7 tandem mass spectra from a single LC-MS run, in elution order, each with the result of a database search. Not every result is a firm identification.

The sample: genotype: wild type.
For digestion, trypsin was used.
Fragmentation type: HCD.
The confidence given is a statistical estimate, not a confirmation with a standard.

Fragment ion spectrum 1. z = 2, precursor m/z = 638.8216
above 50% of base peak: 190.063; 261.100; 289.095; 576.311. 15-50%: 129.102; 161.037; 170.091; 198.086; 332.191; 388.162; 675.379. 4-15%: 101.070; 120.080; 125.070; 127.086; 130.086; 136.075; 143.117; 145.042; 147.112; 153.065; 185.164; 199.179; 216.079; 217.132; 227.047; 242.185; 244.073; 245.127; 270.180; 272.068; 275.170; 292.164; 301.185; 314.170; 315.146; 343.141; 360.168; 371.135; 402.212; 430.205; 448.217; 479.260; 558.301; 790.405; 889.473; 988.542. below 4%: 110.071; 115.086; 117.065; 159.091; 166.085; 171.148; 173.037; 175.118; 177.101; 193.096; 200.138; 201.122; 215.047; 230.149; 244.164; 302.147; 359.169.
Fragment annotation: 147.112 -> y1 +K, 275.170 -> y3 +GA, 332.191 -> y4 +G, 479.260 -> y5 +F, 576.311 -> y6 +P, 675.379 -> y7 +V, 790.405 -> y8 +D, 889.473 -> y9 +V, 988.542 -> y10 +V, 289.095 -> b2 +(cam)-C(cam)A, 388.162 -> b3 +V, 129.102 -> y1-18, 130.086 -> y1-17, 200.138 -> y2-18, 201.122 -> y2-17, 190.063 -> a1, 261.100 -> a2, 360.168 -> a3, 217.132 -> PF-28 internal, 245.127 -> PF internal, 270.180 -> AVV internal, 302.147 -> PFG internal, 314.170 -> VVD internal, 359.169 -> PFGG internal, 430.205 -> PFGGA internal, 120.080 -> imm(F)
Suggested sequence: (cam)-C(cam)AVVDVPFGGAK 40%

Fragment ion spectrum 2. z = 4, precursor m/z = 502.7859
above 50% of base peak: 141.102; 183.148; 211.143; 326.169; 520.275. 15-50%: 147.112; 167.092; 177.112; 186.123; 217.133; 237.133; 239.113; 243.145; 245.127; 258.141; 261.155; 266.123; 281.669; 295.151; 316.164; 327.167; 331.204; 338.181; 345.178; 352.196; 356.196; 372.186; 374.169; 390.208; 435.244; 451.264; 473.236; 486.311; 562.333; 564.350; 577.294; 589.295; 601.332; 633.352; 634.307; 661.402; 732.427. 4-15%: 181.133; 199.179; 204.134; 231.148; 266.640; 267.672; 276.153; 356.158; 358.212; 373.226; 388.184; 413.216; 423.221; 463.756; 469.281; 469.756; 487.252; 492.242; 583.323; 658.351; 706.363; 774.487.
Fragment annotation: no assignments
Suggested sequence: no reliable match

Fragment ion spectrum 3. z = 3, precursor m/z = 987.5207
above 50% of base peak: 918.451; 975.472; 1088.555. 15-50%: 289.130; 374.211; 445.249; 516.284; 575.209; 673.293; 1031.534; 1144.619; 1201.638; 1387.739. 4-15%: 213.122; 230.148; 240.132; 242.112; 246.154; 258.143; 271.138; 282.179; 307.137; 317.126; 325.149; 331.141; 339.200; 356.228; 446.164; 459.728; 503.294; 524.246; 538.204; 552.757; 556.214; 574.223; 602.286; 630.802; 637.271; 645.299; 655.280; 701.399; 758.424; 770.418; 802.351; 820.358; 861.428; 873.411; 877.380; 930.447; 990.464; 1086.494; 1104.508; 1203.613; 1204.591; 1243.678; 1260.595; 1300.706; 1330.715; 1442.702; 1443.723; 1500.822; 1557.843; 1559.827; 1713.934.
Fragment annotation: 246.154 -> y2 +AR, 374.211 -> y4 +GA, 445.249 -> y5 +A, 516.284 -> y6 +A, 758.424 -> y7 +K(glut), 918.451 -> y8 +C(cam), 459.728 -> y8(2+), 975.472 -> y9 +G, 1088.555 -> y10 +I, 1201.638 -> y11 +I, 1300.706 -> y12 +V, 1387.739 -> y13 +S, 1500.822 -> y14 +L, 1557.843 -> y15 +G, 1713.934 -> y17 +GV, 873.411 -> b9, 770.418 -> y15-18(2+), 1442.702 -> b16-18, 242.112 -> PGS internal, 258.143 -> GLS internal, 271.138 -> GGVG internal
Suggested sequence: VTPGSTC(cam)AVFGLGGVGLSVIIGC(cam)K(glut)AAGAAR 90%

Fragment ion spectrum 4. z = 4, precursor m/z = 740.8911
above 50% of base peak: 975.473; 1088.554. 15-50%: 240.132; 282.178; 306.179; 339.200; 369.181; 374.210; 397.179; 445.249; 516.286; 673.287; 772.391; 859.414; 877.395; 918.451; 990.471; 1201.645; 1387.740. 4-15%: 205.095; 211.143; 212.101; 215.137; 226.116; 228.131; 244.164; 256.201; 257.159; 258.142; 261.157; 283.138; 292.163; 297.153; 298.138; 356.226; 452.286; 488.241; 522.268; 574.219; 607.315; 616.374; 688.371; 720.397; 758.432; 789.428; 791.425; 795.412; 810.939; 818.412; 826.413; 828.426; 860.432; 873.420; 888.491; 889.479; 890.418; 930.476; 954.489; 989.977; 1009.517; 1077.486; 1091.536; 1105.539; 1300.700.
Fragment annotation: 374.210 -> y4, 445.249 -> y5 +A, 516.286 -> y6 +A, 918.451 -> y8 +C(cam)K(glut), 975.473 -> y9 +G, 488.241 -> y9(2+), 1088.554 -> y10 +I, 1201.645 -> y11 +I, 1300.700 -> y12 +V, 1387.740 -> y13 +S, 954.489 -> y29(3+), 873.420 -> b9, 1077.486 -> b11 +FG
Suggested sequence: VTPGSTC(cam)AVFGLGGVGLSVIIGC(cam)K(glut)AAGAAR 40%

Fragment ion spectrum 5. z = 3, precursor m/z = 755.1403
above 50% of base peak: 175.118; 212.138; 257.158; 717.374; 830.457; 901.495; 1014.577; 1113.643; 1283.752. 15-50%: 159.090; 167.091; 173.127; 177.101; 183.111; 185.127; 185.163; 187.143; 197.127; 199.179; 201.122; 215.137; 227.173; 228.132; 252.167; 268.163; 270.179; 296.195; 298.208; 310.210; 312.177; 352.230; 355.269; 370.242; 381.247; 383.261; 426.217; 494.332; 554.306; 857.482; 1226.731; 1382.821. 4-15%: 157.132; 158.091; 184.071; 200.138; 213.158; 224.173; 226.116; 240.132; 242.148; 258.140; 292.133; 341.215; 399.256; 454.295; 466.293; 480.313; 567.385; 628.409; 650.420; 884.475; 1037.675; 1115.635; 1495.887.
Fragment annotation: 175.118 -> y1 +R, 312.177 -> y2 +H, 426.217 -> y3 +N, 554.306 -> y4 +K, 717.374 -> y5 +Y, 830.457 -> y6 +L, 901.495 -> y7 +A, 1014.577 -> y8 +L, 1113.643 -> y9 +V, 1226.731 -> y10 +L, 1283.752 -> y11 +G, 1382.821 -> y12 +V, 1495.887 -> y13 +L, 257.158 -> b2 +(cam)-AK, 370.242 -> b3 +L, 1037.675 -> b10, 158.091 -> y1-17, 884.475 -> y7-17, 240.132 -> b2-17, 352.230 -> b3-18, 466.293 -> b4-17, 650.420 -> b6-17, 157.132 -> LA-28 internal, 185.127 -> LA internal, 185.163 -> LV-28 internal, 187.143 -> LT-28 internal, 197.127 -> LT-18 internal, 199.179 -> LL-28 internal, 213.158 -> LV internal, 215.137 -> LT internal, 227.173 -> LL internal, 270.179 -> LVG internal, 298.208 -> LLA internal, 355.269 -> KLL internal, 383.261 -> LVGL internal, 399.256 -> LALT internal
Suggested sequence: (cam)-AKLLALTLVGLVLALYKNHR 75%

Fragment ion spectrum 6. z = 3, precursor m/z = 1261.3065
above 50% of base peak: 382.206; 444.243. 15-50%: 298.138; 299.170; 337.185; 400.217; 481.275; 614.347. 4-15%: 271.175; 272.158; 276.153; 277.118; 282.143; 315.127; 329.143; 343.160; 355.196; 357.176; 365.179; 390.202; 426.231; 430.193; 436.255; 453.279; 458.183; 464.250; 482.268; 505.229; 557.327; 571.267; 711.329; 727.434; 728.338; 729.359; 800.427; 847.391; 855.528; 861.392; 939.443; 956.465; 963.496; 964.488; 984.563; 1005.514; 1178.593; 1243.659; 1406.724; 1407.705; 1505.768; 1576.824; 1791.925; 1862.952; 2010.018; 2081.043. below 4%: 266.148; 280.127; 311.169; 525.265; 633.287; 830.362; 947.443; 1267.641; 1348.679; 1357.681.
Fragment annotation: 276.153 -> y2 +EK, 444.243 -> y4 +PA, 557.327 -> y5 +I, 614.347 -> y6 +G, 727.434 -> y7 +L, 855.528 -> y8 +K, 984.563 -> y9 +E, 1243.659 -> y11 +C(cam)V, 1406.724 -> y12 +Y, 1576.824 -> y14 +AV, 1791.925 -> y16 +SQ, 1862.952 -> y17 +A, 2010.018 -> y18 +F, 1005.514 -> y18(2+), 2081.043 -> y19 +A, 299.170 -> b3 +(cam)-AGL, 400.217 -> b4 +T, 956.465 -> b9, 426.231 -> y4-18, 1348.679 -> y24-17(2+), 382.206 -> b4-18, 481.275 -> b5-18, 711.329 -> b7-17, 939.443 -> b9-17, 271.175 -> a3, 272.158 -> GLT internal, 277.118 -> FE internal, 280.127 -> PAE-18 internal, 298.138 -> PAE internal, 315.127 -> NEA internal, 329.143 -> VND internal, 343.160 -> NDI internal, 357.176 -> EIN internal, 390.202 -> IFE internal, 430.193 -> TVND internal, 458.183 -> NDID internal, 505.229 -> DIFE internal
Suggested sequence: (cam)-AGLTVNDIDIFEINEAFASQAVYC(cam)VEKLGIPAEK 60%

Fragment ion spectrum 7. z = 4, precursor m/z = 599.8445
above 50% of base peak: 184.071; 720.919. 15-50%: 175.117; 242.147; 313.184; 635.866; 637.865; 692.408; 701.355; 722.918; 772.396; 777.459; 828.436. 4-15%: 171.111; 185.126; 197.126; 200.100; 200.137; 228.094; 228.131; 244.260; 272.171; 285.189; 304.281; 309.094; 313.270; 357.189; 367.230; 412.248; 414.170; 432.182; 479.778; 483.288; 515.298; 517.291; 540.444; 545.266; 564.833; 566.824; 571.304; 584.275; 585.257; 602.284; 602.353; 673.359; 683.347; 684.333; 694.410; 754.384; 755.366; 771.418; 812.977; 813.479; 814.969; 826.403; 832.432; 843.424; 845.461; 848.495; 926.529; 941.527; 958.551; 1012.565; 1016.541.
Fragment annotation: 175.117 -> y1 +R, 517.291 -> y3 +WR, 845.461 -> y7, 958.551 -> y8 +L, 479.778 -> y8(2+), 515.298 -> y9(2+) +A, 564.833 -> y10(2+) +V, 635.866 -> y12(2+) +AA, 692.408 -> y13(2+) +L, 720.919 -> y14(2+) +G, 777.459 -> y15(2+) +L, 812.977 -> y16(2+) +A, 848.495 -> y17(2+) +A, 432.182 -> b3 +(cam)-STW, 545.266 -> b4 +L, 602.284 -> b5 +G, 701.355 -> b6 +V, 772.396 -> b7 +A, 843.424 -> b8 +A, 571.304 -> y4-17, 771.418 -> y6-17, 828.436 -> y7-17, 941.527 -> y8-17, 1012.565 -> y9-17, 228.094 -> b2-18, 414.170 -> b3-18, 584.275 -> b5-18, 683.347 -> b6-18, 754.384 -> b7-18, 673.359 -> a6, 171.111 -> LG internal, 185.126 -> AL internal, 228.131 -> GVA internal, 242.147 -> VAA internal, 313.184 -> AALG internal, 357.189 -> WLG internal, 813.479 -> y16(2+) iso1
Suggested sequence: (cam)-STWLGVAALGLAAVALGTVAWRR 65%